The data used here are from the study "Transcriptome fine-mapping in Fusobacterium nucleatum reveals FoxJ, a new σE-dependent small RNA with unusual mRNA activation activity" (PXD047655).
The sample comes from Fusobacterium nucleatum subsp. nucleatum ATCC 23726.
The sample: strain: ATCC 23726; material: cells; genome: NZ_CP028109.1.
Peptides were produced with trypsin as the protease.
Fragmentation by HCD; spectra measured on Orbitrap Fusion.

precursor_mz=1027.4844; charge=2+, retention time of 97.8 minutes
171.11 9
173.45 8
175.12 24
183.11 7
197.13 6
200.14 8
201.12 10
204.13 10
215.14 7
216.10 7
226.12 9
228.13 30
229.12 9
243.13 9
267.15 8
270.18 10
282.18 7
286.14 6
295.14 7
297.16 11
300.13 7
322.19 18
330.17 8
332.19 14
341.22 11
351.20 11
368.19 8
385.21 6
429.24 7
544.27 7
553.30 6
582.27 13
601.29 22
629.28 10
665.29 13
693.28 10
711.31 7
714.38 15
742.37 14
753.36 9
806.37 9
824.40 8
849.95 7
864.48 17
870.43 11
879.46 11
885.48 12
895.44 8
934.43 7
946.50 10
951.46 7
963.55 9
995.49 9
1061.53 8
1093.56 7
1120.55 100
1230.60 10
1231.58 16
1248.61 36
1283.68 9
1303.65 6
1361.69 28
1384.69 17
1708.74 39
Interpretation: FFM[Oxidation]NHLQPQALEFMER - 99%
Molecular formula: C93H136N24O25S2
Intensity explained: 44%
Backbone bonds with an ion: 9 of 15
Species: Fusobacterium nucleatum
Precursor neutral mass: 2052.954 Da
Order not fixed by the main ion series: M3-H5, P8-Q9, F13-E15
Assignments: y1 (175.12), y4 (582.27), y5 (711.31), y6 (824.40), y7 (895.44), y9 (1120.55), y10 (1248.61), y11 (1361.69), b2 (295.14), b5 (693.28), b6 (806.37), b7 (934.43), y10-H2O (1230.60), y10-NH3 (1231.58), b5-CH4SO (629.28), b6-CH4SO (742.37), b7-CH4SO (870.43), a2 (267.15), a5 (665.29), precursor-CH4SO++ (995.49), int(PQA) (297.16)